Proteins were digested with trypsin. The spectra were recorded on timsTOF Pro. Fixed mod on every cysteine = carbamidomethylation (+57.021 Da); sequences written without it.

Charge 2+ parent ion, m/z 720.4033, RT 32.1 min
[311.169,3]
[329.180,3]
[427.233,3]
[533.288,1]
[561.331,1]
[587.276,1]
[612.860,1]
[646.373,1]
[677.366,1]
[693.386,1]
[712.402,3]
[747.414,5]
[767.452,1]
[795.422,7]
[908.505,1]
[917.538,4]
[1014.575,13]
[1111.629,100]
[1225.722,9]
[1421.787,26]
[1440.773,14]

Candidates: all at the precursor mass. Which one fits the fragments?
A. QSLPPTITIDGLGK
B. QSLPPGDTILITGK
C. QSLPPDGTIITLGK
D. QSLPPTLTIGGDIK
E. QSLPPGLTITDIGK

The peptide is QSLPPGLTITDIGK (E).

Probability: 99%
Annotation:
* 1111.629 = y11
* 1014.575 = y10
* 747.414 = y7
* 329.180 = b3
* 311.169 = b3-H2O
* 533.288 = y5
* 693.386 = b7
* 612.860 = y12++
* 646.373 = y6